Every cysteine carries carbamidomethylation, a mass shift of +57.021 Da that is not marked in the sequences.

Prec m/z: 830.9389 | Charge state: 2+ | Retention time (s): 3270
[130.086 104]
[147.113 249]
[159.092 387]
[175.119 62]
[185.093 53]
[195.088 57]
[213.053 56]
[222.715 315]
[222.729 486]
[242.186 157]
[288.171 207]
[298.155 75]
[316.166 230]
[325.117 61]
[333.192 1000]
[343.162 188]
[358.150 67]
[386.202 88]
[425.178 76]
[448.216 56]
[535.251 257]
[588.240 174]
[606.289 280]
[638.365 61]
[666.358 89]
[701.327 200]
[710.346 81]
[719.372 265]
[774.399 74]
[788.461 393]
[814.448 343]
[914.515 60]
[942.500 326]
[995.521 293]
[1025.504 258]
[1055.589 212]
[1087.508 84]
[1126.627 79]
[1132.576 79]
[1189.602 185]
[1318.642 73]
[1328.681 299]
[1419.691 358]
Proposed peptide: LKTEGHYIIASDWK (99%)
Molecular formula: C77H117N19O22
Theoretical neutral mass: 1659.8621 Da
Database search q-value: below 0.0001
Observed mass: 1659.863 Da
Fragment annotation: 147.11 is y1+ | 333.19 is y2+ | 448.22 is y3+ | 535.25 is y4+ | 606.29 is y5+ | 719.37 is y6+ | 995.52 is y8+ | 1132.58 is y9+ | 1189.60 is y10+ | 1318.64 is y11+ | 1419.69 is y12+ | 710.35 is y12++ | 774.40 is y13++ | 242.19 is b2+ | 666.36 is b6+ | 942.50 is b8+ | 1055.59 is b9+ | 1126.63 is b10+ | 1328.68 is b12+ | 130.09 is y1-NH3+ | 316.17 is y2-NH3+ | 814.45 is y7-H2O+ | 638.37 is a6+ | 914.52 is a8+ | 195.09 is internal-GH | 358.15 is internal-GHY | 425.18 is internal-TEGH | 159.09 is imm W

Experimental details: In terms of species, the sample is from Cajanus cajan. Conditions of this sample: material: leaf. Enzyme used for proteolysis: trypsin. Data were collected on Q Exactive HF.